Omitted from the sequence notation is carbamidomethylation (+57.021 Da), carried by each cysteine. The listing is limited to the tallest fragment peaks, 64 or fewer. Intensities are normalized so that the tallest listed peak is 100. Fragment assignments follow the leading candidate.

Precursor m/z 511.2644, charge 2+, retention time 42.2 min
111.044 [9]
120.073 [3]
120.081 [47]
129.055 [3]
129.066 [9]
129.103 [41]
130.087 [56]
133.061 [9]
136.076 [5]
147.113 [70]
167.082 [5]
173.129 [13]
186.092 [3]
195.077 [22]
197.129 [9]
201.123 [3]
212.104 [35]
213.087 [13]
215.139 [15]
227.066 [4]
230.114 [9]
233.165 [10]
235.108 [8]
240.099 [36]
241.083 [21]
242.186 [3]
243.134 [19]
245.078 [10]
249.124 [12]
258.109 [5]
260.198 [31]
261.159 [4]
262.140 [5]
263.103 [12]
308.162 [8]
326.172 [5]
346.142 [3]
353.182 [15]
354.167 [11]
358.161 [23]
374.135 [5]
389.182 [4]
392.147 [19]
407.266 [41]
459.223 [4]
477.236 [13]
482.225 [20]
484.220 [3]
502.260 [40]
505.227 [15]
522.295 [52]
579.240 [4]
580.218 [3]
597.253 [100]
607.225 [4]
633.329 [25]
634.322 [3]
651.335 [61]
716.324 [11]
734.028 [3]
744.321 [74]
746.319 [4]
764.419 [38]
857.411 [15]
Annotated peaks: imm. F (120.081), y1-H2O (129.103), y1-NH3 (130.087), y1 (147.113), int EL-CO (215.139), int ED-H2O (227.066), a2 (230.114), int FI-CO (233.165), int DF-CO (235.108), b2-H2O (240.099), b2-NH3 (241.083), y2-H2O (242.186), int EL (243.134), int ED (245.078), b2 (258.109), y2 (260.198), int FI (261.159), int DF (263.103), y5++ (326.172), b3-H2O (353.182), b3-NH3 (354.167), int LED (358.161), int EDF-H2O (374.135), int EDF (392.147), y3 (407.266), b4-H2O (482.225), precursor-H2O++ (502.260), int LEDF (505.227), y4 (522.295), b5-H2O (597.253), y5-H2O (633.329), y5 (651.335), b6-H2O (744.321), y6 (764.419), b7-H2O (857.411)
First choice: QELEDFIK 0.99
Modifications: none; Elemental formula: C46H72N10O16; Calculated monoisotopic mass: 1020.5128 Da; Mass error: +1.4 ppm; Share of listed intensity explained: 81%; Bond coverage: 6 of 7; From protein: Rab GTPase-binding effector protein 1 (RABEP1, Q15276); Taxon: Homo sapiens; Measured neutral mass: 1020.514 Da

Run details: This one is from Homo sapiens. The proteins underwent trypsin digestion. Dissociation method: HCD.